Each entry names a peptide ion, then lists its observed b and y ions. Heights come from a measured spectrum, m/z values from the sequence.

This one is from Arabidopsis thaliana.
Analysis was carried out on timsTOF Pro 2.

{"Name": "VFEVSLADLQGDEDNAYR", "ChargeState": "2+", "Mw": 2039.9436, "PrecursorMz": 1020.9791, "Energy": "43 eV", "data": [[523.262, 71, "y4"], [562.287, 100, "b5"], [638.289, 44, "y5"], [675.371, 66, "b6"], [746.408, 67, "b7"], [861.435, 95, "b8"], [939.380, 72, "y8"], [974.519, 64, "b9"], [1067.439, 58, "y9"], [1102.578, 63, "b10"], [1159.599, 31, "b11"], [1180.523, 90, "y10"], [1295.550, 18, "y11"], [1366.587, 26, "y12"], [1479.671, 47, "y13"]]}

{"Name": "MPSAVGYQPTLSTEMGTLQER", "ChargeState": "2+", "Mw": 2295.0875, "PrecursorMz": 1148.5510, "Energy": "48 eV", "data": [[432.220, 67, "y3"], [486.238, 29, "b5"], [703.373, 100, "y6"], [834.381, 48, "b8"], [1145.566, 71, "b11"], [1151.536, 11, "y10"], [1333.646, 52, "b13"], [1462.721, 21, "y13"], [1590.779, 11, "y14"]]}

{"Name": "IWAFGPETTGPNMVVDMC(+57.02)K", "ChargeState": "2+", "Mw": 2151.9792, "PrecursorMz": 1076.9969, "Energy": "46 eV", "data": [[371.208, 66, "b3"], [438.184, 65, "y3"], [518.276, 100, "b4"], [553.211, 33, "y4"], [575.298, 56, "b5"], [652.279, 15, "y5"], [751.348, 32, "y6"], [801.393, 16, "b7"], [902.441, 25, "b8"], [1003.488, 37, "b9"], [1093.484, 64, "y9"], [1150.505, 42, "y10"], [1251.553, 35, "y11"], [1352.601, 31, "y12"], [1600.783, 36, "b15"]]}

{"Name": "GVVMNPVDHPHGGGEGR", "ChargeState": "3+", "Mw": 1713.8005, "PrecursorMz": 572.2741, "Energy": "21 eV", "data": [[256.166, 44, "b3"], [335.157, 51, "y7(2+)"], [383.683, 3, "y8(2+)"], [452.213, 20, "y9(2+)"], [501.249, 32, "b5"], [509.726, 18, "y10(2+)"], [532.247, 28, "y6"], [607.787, 100, "y12(2+)"], [664.808, 63, "y13(2+)"], [669.306, 32, "y7"], [730.328, 61, "y14(2+)"], [742.341, 38, "b15(2+)"], [766.359, 30, "y8"], [779.863, 31, "y15(2+)"], [949.456, 33, "b9"], [1018.445, 17, "y10"], [1214.566, 19, "y12"]]}

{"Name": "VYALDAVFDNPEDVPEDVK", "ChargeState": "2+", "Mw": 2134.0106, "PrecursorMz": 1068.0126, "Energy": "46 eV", "data": [[334.176, 47, "b3"], [562.287, 81, "b5"], [587.304, 100, "y5"], [633.324, 26, "b6"], [686.372, 17, "y6"], [732.393, 55, "b7"], [801.399, 63, "y7"], [879.461, 47, "b8"], [930.441, 74, "y8"], [994.488, 26, "b9"], [1027.494, 79, "y9"], [1108.531, 65, "b10"], [1141.537, 6, "y10"], [1256.564, 55, "y11"], [1403.633, 43, "y12"], [1502.701, 42, "y13"], [1548.722, 43, "b14"], [1688.765, 21, "y15"]]}

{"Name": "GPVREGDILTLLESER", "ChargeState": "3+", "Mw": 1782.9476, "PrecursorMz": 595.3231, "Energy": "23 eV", "data": [[391.194, 49, "y3"], [410.251, 32, "b4"], [519.783, 51, "b10(2+)"], [520.236, 28, "y4"], [576.325, 66, "b11(2+)"], [632.867, 34, "b12(2+)"], [633.320, 23, "y5"], [746.404, 30, "y6"], [824.426, 34, "b8"], [847.452, 100, "y7"]]}

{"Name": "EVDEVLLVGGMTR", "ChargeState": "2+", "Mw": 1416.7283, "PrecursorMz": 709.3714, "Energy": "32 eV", "data": [[344.145, 100, "b3"], [464.229, 34, "y4"], [473.188, 64, "b4"], [521.250, 66, "y5"], [572.256, 71, "b5"], [620.318, 54, "y6"], [685.340, 74, "b6"], [733.403, 75, "y7"], [798.424, 61, "b7"], [846.487, 99, "y8"], [897.493, 79, "b8"], [945.555, 74, "y9"], [1074.598, 43, "y10"], [1189.625, 82, "y11"]]}

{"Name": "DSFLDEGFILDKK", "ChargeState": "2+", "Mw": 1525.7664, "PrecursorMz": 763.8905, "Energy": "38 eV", "data": [[350.135, 50, "b3"], [390.235, 100, "y3"], [463.219, 55, "b4"], [503.319, 65, "y4"], [578.246, 7, "b5"], [616.403, 62, "y5"], [707.288, 35, "b6"], [763.471, 18, "y6"], [764.310, 45, "b7"], [820.493, 55, "y7"], [949.535, 12, "y8"], [1064.562, 32, "y9"]]}

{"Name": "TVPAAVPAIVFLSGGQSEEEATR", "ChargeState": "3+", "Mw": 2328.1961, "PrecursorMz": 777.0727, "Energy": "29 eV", "data": [[539.319, 69, "b6"], [575.752, 79, "y11(2+)"], [821.364, 47, "y7"], [919.561, 39, "b10"], [949.422, 68, "y8"], [1006.444, 100, "y9"], [1063.465, 67, "y10"], [1065.047, 62, "y21(2+)"], [1150.497, 32, "y11"], [1410.650, 32, "y13"]]}

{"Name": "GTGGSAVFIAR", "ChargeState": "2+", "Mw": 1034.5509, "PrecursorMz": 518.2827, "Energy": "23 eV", "data": [[273.119, 56, "b4"], [359.240, 53, "y3"], [431.188, 32, "b6"], [506.309, 28, "y4"], [605.377, 40, "y5"], [676.414, 41, "y6"], [677.325, 39, "b8"], [763.446, 16, "y7"], [820.468, 41, "y8"], [877.489, 100, "y9"]]}

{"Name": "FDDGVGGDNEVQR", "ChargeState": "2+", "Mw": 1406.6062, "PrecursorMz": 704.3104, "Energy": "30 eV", "data": [[303.178, 58, "y2"], [378.130, 73, "b3"], [435.151, 52, "b4"], [531.289, 49, "y4"], [534.219, 47, "b5"], [645.331, 58, "y5"], [648.262, 64, "b7"], [763.289, 65, "b8"], [817.380, 42, "y7"], [874.401, 96, "y8"], [973.470, 100, "y9"], [1145.518, 50, "y11"]]}

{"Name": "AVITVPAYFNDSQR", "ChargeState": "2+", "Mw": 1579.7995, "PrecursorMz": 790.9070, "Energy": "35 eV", "data": [[284.197, 100, "b3"], [385.245, 84, "b4"], [581.366, 29, "b6"], [766.348, 83, "y6"], [929.411, 94, "y7"], [1097.501, 55, "y9"], [1196.569, 52, "y10"], [1297.617, 73, "y11"]]}